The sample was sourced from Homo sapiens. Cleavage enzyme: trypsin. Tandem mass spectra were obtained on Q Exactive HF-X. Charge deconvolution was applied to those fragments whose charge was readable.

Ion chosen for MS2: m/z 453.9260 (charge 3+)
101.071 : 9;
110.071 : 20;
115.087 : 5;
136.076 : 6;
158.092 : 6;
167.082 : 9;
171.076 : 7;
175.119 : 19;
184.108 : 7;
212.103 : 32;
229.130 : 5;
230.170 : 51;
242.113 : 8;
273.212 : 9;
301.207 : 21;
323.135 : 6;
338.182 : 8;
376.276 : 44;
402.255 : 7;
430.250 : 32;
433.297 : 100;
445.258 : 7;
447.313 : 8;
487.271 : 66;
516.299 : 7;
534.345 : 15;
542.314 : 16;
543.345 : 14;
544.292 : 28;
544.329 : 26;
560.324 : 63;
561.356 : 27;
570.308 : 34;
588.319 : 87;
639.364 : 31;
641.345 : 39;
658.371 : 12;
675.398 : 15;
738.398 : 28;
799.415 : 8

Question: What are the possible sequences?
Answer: (+229.16)-AEGTPNQGK(+229.16)
Match probability: 99%
Next best: none

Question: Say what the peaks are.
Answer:
imm Q	101.071
int. PN-CO	184.108
int. PN	212.103
tag ion	230.170
a1	273.212
b1	301.207
y1	376.276
a2	402.255
b2	430.250
y2	433.297
b3	487.271
y3-H2O	543.345
y3-NH3	544.329
a4	560.324
y3	561.356
b4-H2O	570.308
b4	588.319
y4-NH3	658.371
y4	675.398
b6	799.415

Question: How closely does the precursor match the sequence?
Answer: Computed m/z 453.9259, giving +0.1 ppm error.

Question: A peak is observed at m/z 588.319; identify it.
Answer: The annotation at m/z 588.319 is b4, which stands for the first 4 residues (AEGT), charge 1+.

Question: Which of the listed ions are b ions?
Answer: b1, b2, b3, b4 and b6.

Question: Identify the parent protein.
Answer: Ribosome-binding protein 1 (RRBP1, Q9P2E9), residues 222 to 230.